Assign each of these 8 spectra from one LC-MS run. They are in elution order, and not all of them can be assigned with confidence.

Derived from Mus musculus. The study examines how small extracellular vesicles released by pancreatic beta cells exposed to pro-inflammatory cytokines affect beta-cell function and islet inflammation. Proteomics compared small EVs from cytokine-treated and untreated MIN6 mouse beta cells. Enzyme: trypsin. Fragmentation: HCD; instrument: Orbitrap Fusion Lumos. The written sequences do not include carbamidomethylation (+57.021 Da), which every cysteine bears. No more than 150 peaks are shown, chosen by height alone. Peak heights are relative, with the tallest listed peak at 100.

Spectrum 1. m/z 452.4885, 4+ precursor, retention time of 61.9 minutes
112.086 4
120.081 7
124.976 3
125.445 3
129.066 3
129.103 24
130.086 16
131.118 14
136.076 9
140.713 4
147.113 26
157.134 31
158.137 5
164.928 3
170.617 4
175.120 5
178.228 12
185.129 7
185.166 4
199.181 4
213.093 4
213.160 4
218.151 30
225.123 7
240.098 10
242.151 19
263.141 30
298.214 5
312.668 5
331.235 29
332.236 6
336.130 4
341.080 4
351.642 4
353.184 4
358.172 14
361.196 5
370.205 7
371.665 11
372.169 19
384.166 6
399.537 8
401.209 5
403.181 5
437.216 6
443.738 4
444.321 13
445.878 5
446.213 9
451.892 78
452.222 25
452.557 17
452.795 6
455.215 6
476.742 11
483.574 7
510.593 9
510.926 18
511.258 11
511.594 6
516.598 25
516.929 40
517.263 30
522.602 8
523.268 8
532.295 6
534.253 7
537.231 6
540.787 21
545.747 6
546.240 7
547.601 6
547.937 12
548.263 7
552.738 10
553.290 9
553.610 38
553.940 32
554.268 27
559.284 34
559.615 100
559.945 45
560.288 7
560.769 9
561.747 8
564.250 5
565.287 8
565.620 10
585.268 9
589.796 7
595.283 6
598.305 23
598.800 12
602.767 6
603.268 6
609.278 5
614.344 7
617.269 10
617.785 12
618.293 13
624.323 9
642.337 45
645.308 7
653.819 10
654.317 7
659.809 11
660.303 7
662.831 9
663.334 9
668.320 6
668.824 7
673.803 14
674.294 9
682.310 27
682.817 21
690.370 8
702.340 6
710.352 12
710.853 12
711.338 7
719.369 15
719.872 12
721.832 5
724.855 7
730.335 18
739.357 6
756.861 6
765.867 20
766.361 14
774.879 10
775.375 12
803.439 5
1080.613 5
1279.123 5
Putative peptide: no peptide assigned
Precursor neutral mass: 1805.925 Da

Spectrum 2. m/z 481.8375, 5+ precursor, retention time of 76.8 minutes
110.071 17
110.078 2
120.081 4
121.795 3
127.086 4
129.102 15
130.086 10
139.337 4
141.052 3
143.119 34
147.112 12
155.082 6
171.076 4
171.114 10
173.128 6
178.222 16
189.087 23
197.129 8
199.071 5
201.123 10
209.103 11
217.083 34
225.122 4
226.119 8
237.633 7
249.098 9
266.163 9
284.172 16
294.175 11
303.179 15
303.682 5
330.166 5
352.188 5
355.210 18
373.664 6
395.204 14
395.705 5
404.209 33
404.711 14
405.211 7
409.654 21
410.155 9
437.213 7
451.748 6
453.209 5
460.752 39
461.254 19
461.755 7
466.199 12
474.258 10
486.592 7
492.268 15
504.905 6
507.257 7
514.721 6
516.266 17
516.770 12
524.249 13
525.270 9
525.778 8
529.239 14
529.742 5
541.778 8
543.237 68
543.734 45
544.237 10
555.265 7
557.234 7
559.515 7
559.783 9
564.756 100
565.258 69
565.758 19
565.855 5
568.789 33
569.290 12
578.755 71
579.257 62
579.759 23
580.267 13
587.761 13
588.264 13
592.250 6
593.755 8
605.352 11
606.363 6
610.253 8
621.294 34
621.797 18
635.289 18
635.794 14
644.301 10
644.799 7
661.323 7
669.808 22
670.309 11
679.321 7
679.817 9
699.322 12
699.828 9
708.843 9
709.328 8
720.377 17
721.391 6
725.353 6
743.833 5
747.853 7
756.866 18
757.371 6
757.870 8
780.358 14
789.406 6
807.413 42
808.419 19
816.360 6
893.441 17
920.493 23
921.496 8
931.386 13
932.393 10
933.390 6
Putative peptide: AVEHLDDLPGALSELSDLHAHK plus a potassium ion in place of a proton (+37.956 Da), site not determined
Chance of being right: 0.90
Protein's organism: Bos taurus
Precursor neutral mass: 2404.151 Da
Interpreted peaks:
147.112  y1 +K
284.172  y2 +H
355.210  y3 +A
492.268  y4 +H
605.352  y5 +L
303.179  y5++
720.377  y6 +D
807.413  y7 +S
404.209  y7++
920.493  y8 +L
460.752  y8++
525.270  y9++ +E
568.789  y10++ +S
171.114  b2 +AV
437.213  b4 +EH
409.654  b7++ +LD(+37.96)D
931.386  b8 +L
466.199  b8++
514.721  b9++ +P
543.237  b10++ +G
578.755  b11++ +A
635.289  b12++ +L
129.102  y1-H2O
130.086  y1-NH3
266.163  y2-H2O
474.258  y4-H2O
789.406  y7-H2O
395.204  y7-H2O++
451.748  y8-H2O++
516.266  y9-H2O++
559.783  y10-H2O++
669.808  b13-H2O++
143.119  a2
127.086  internal-PG-CO
155.082  internal-PG
173.128  internal-LS-CO
189.087  internal-SE-CO
199.071  internal-SE-H2O
201.123  internal-LS
209.103  internal-HA
217.083  internal-SE
226.119  internal-PGA
330.166  internal-LSE
453.209  internal-SDLH
110.071  immonium H
303.682  y5++ isotope
395.705  y7-H2O++ isotope
404.711  y7++ isotope
405.211  y7++ 2nd isotope
410.155  b7++ isotope
461.254  y8++ isotope
461.755  y8++ 2nd isotope
516.770  y9-H2O++ isotope
543.734  b10++ isotope
544.237  b10++ 2nd isotope
569.290  y10++ isotope
579.257  b11++ isotope
579.759  b11++ 2nd isotope
635.794  b12++ isotope
670.309  b13-H2O++ isotope
808.419  y7 isotope
921.496  y8 isotope
932.393  b8 isotope
933.390  b8 2nd isotope

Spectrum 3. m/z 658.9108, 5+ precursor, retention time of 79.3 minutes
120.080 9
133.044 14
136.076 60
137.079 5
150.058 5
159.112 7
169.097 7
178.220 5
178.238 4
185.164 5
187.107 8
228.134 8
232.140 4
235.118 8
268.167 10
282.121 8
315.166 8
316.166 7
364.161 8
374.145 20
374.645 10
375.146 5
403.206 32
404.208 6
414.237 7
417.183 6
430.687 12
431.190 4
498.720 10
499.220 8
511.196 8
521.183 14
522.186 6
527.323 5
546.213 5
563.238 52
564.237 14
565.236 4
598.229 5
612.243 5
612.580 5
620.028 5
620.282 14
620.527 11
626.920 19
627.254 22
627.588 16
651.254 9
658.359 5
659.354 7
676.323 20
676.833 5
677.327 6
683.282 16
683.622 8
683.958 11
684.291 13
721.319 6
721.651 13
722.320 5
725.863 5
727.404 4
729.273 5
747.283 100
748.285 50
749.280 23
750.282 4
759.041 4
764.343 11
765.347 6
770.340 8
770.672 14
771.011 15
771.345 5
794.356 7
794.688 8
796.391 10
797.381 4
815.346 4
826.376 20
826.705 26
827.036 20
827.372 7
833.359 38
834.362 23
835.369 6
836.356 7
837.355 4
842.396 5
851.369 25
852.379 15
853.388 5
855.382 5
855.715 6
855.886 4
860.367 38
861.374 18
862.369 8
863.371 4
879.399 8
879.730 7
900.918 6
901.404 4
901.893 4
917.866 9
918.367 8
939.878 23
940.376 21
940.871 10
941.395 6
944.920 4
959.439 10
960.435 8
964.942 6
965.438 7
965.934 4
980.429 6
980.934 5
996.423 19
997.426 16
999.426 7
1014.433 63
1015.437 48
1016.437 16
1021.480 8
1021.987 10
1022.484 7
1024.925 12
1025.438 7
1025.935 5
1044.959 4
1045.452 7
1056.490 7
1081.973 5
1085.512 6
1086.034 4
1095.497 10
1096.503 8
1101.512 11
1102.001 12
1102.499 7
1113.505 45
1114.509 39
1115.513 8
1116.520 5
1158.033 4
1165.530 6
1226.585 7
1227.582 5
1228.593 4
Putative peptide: VSVQLEASPAFLAVPEKEQETYCICGNGR and a calcium ion in place of two protons (+37.947 Da), position not fixed by the fragments
Chance of being right: 0.90
Protein's organism: Bos taurus
Precursor neutral mass: 3289.518 Da
Interpreted peaks:
232.140  y2 +GR
403.206  y4 +GN
563.238  y5 +C
282.121  y5++
676.323  y6 +I
836.356  y7 +C
999.426  y8 +Y
939.878  y15++
626.920  y15+++
1024.925  y17++ +AV
721.319  y18+++ +L
770.340  y19+++ +F
826.376  y21+++ +PA
855.382  y22+++ +S
187.107  b2 +VS
414.237  b4 +VQ
527.323  b5 +L
727.404  b7 +EA
546.213  y5-NH3
169.097  b2-H2O
268.167  b3-H2O
159.112  a2
315.166  internal-SVQ
316.166  internal-PAF
522.186  internal-PE(+37.95)KE
120.080  immonium F
133.044  immonium C(cam)
136.076  immonium Y
137.079  immonium Y isotope
404.208  y4 isotope
564.237  y5 isotope
565.236  y5 2nd isotope
627.254  y15+++ isotope
627.588  y15+++ 2nd isotope
677.327  y6 isotope
721.651  y18+++ isotope
770.672  y19+++ isotope
771.011  y19+++ 2nd isotope
771.345  y19+++ 3rd isotope
826.705  y21+++ isotope
827.036  y21+++ 2nd isotope
827.372  y21+++ 3rd isotope
837.355  y7 isotope
855.715  y22+++ isotope
940.376  y15++ isotope
940.871  y15++ 2nd isotope

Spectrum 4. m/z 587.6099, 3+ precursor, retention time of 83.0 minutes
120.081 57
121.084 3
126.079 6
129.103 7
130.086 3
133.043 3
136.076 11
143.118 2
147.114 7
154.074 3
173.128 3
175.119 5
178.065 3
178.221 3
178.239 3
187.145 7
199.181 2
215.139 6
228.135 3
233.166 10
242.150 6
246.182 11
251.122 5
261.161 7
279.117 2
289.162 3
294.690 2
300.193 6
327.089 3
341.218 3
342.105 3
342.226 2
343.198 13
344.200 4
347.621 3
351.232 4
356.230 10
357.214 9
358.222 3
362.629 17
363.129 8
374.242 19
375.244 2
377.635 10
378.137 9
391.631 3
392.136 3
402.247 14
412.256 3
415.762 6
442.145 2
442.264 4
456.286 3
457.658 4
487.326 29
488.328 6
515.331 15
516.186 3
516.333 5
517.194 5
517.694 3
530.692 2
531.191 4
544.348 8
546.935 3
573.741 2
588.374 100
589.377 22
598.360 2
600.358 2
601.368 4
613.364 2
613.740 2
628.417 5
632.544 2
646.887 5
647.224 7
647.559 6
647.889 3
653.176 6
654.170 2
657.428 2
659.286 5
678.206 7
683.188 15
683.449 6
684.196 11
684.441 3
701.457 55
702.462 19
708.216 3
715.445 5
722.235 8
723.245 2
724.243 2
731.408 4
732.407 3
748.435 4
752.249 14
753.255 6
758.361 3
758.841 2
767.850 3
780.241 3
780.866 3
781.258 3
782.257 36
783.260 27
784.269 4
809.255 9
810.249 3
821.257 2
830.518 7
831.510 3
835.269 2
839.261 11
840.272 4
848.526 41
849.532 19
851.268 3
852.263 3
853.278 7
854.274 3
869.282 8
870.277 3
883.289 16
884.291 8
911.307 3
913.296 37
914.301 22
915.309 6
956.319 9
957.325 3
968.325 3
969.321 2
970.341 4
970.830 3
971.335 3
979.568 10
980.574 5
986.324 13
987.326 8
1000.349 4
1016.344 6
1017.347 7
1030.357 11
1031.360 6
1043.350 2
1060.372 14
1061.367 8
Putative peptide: SPTSQEVMFLTIQVK and an iron(III) ion in place of three protons (+52.911 Da), position not fixed by the fragments
Chance of being right: 0.90
Protein's organism: Bos taurus
Precursor neutral mass: 1759.808 Da
Interpreted peaks:
147.114  y1 +K
246.182  y2 +V
374.242  y3 +Q
487.326  y4 +I
294.690  y5++ +T
701.457  y6 +L
351.232  y6++
848.526  y7 +F
979.568  y8 +M
683.188  b6
782.257  b7 +V
913.296  b8 +M
1060.372  b9 +F
129.103  y1-H2O
130.086  y1-NH3
356.230  y3-H2O
357.214  y3-NH3
683.449  y6-H2O
342.226  y6-H2O++
830.518  y7-H2O
415.762  y7-H2O++
187.145  internal-LT-CO
215.139  internal-LT
228.135  internal-QV
233.166  internal-FL-CO
242.150  internal-IQ
251.122  internal-MF-CO
261.161  internal-FL
279.117  internal-MF
341.218  internal-IQV
343.198  internal-TIQ
442.264  internal-TIQV
456.286  internal-LTIQ
120.081  immonium F
121.084  immonium F isotope
344.200  internal-TIQ isotope
375.244  y3 isotope
488.328  y4 isotope
684.196  b6 isotope
702.462  y6 isotope
783.260  b7 isotope
784.269  b7 2nd isotope
849.532  y7 isotope
914.301  b8 isotope
915.309  b8 2nd isotope
980.574  y8 isotope
1061.367  b9 isotope

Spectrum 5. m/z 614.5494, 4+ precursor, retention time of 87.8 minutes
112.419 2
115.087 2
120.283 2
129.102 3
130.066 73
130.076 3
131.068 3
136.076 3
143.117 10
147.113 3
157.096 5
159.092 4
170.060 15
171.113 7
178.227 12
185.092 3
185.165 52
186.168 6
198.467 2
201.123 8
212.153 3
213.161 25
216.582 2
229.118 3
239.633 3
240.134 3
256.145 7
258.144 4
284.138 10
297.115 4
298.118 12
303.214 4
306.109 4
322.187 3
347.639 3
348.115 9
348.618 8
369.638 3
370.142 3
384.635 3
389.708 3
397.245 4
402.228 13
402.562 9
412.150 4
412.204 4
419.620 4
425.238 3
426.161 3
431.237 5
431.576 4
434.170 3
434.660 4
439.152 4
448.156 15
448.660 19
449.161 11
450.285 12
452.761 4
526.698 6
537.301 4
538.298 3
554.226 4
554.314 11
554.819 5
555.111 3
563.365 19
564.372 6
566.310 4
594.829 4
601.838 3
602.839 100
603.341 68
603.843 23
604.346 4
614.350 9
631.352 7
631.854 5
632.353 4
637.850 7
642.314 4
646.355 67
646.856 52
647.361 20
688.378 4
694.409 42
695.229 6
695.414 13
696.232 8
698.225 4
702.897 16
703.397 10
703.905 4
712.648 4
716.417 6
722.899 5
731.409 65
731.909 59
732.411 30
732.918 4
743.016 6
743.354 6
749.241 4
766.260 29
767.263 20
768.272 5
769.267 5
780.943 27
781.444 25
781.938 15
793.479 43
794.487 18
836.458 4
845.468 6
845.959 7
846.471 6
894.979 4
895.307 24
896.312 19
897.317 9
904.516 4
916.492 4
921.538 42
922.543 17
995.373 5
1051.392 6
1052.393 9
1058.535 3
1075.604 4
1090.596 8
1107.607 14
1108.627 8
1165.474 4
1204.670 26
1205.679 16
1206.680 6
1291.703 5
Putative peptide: IVEGQDAEVGLSPWQVMLFRK with an iron(III) ion in place of three protons (+52.911 Da) (unlocalised)
Chance of being right: 0.90
Protein's organism: Bos taurus
Precursor neutral mass: 2454.168 Da
Interpreted peaks:
147.113  y1 +K
303.214  y2 +R
450.285  y3 +F
563.365  y4 +L
694.409  y5 +M
793.479  y6 +V
397.245  y6++
921.538  y7 +Q
1107.607  y8 +W
554.314  y8++
1204.670  y9 +P
602.839  y9++
402.228  y9+++
1291.703  y10 +S
646.355  y10++
431.237  y10+++
702.897  y11++ +L
731.409  y12++ +G
780.943  y13++ +V
845.468  y14++ +E
213.161  b2 +IV
695.229  b6
766.260  b7 +A
895.307  b8 +E
1051.392  b10 +VG
129.102  y1-H2O
904.516  y7-NH3
452.761  y7-NH3++
1090.596  y8-NH3
722.899  y12-NH3++
836.458  y14-H2O++
749.241  b7-NH3
185.165  a2
143.117  internal-GL-CO
157.096  internal-VG
171.113  internal-GL
185.092  internal-SP
201.123  internal-LS
229.118  internal-EV
240.134  internal-GLS-H2O
256.145  internal-PW-CO
258.144  internal-GLS
284.138  internal-PW
159.092  immonium W
186.168  a2 isotope
402.562  y9+++ isotope
431.576  y10+++ isotope
554.819  y8++ isotope
564.372  y4 isotope
603.341  y9++ isotope
603.843  y9++ 2nd isotope
604.346  y9++ 3rd isotope
646.856  y10++ isotope
647.361  y10++ 2nd isotope
695.414  y5 isotope
703.397  y11++ isotope
703.905  y11++ 2nd isotope
731.909  y12++ isotope
732.411  y12++ 2nd isotope
732.918  y12++ 3rd isotope
767.263  b7 isotope
768.272  b7 2nd isotope
781.444  y13++ isotope
794.487  y6 isotope
896.312  b8 isotope
897.317  b8 2nd isotope
922.543  y7 isotope
1205.679  y9 isotope
1206.680  y9 2nd isotope

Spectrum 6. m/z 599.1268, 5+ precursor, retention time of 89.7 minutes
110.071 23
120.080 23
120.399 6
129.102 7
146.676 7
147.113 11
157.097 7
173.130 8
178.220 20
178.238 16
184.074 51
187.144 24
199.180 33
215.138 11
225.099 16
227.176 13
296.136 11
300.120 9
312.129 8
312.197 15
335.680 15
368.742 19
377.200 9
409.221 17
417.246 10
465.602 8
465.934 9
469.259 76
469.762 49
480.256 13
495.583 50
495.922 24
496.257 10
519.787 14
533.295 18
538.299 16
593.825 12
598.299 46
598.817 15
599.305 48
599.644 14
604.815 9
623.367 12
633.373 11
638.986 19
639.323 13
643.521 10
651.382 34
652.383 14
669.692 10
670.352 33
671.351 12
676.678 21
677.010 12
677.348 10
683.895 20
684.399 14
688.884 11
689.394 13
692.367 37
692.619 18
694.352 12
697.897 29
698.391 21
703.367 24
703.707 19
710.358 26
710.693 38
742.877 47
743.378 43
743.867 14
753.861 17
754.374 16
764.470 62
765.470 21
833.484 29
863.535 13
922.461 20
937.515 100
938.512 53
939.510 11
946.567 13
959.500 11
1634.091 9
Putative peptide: no reliable match
Precursor neutral mass: 2990.598 Da

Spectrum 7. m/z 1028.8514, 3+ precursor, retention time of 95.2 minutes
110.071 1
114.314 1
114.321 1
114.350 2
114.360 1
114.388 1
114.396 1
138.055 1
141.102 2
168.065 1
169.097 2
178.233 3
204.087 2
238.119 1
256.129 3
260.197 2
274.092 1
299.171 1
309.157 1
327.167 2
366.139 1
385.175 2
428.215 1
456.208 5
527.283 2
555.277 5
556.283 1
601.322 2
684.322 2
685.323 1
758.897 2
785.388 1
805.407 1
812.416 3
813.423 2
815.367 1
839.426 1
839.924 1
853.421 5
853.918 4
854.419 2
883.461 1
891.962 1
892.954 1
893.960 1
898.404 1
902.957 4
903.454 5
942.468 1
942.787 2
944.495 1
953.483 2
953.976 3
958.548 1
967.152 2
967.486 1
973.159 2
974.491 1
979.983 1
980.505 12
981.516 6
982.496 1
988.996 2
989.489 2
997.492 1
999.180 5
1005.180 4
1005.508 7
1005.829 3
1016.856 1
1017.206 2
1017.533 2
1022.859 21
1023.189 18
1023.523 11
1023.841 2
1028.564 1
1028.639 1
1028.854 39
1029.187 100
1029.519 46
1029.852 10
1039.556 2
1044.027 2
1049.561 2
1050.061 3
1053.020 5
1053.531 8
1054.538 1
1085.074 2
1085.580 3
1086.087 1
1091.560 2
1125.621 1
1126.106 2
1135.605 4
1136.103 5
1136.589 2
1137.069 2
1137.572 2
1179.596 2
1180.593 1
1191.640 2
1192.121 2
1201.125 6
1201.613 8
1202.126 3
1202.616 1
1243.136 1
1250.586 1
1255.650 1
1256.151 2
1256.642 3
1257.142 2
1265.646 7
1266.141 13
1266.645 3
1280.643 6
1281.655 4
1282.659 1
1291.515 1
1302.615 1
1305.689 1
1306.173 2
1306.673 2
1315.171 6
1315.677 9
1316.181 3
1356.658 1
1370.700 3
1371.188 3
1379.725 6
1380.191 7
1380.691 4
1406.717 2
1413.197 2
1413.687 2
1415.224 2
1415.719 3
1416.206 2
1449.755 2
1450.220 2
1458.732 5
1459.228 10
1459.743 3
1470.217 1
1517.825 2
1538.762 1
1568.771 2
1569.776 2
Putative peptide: unassigned
Precursor neutral mass: 3083.532 Da

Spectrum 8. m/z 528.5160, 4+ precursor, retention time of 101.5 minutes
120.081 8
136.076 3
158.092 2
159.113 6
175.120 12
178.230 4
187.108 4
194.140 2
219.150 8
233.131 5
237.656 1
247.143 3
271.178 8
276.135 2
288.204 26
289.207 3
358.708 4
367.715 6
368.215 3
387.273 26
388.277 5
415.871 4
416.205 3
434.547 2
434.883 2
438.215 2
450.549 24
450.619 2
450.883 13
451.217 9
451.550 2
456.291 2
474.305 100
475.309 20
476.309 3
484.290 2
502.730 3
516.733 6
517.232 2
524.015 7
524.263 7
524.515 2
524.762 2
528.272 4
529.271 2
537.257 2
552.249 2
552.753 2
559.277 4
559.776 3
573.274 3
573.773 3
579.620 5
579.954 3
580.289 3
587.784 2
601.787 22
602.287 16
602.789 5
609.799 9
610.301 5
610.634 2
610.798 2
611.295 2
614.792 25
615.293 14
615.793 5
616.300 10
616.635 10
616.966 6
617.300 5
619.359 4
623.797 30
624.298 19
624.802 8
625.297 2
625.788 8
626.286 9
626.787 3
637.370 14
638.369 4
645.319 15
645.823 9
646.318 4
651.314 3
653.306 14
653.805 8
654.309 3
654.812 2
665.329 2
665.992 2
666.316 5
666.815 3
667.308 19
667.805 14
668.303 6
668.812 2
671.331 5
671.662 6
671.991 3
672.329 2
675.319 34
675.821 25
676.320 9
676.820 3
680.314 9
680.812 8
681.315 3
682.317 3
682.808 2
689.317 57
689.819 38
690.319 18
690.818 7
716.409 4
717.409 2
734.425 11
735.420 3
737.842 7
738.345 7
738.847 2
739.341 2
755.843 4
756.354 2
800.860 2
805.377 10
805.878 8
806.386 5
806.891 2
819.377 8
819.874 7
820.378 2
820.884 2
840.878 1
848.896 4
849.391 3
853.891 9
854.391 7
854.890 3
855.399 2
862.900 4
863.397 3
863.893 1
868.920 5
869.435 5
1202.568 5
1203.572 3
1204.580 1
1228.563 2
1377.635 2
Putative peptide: none found
Precursor neutral mass: 2110.035 Da